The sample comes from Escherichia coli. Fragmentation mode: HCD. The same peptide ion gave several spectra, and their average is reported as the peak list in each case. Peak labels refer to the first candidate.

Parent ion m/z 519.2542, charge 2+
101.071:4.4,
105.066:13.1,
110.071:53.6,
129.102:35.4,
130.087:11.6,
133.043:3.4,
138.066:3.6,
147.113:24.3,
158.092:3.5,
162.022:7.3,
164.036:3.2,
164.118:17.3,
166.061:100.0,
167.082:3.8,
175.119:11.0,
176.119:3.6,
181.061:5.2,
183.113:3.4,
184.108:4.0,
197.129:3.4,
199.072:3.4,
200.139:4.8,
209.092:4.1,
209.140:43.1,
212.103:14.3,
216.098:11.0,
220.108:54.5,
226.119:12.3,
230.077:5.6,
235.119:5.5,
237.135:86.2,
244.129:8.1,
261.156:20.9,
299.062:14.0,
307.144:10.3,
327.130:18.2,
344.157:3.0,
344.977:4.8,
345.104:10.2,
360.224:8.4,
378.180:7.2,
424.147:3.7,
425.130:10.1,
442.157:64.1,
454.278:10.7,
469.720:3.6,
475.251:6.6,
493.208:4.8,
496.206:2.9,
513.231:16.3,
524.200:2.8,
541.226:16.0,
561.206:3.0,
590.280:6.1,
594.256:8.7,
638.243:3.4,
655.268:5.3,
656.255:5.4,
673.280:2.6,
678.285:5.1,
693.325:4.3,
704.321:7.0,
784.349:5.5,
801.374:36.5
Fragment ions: {"147.113": "y1+ +K", "261.156": "y2+ +N", "360.224": "y3+ +V", "475.251": "y4+ +D", "590.280": "y5+ +D", "704.321": "y6+ +N", "801.374": "y7+ +P", "469.720": "y8++ +H", "237.135": "b2+ +VH", "678.285": "b6+", "129.102": "y1-H2O+", "130.087": "y1-NH3+", "244.129": "y2-NH3+", "784.349": "y7-NH3+", "209.140": "a2+", "327.130": "internal PND", "345.104": "internal NDD", "442.157": "internal PNDD", "541.226": "internal PNDDV", "655.268": "internal PNDDVN", "110.071": "Imm-H"}
Interpretation: VHPNDDVNK [99%]
Cleavages seen: 8 of 8 | Source protein: Fumarate hydratase class II (fumC, P05042) | Position in protein: 128-136 | Residues the ladder does not order: none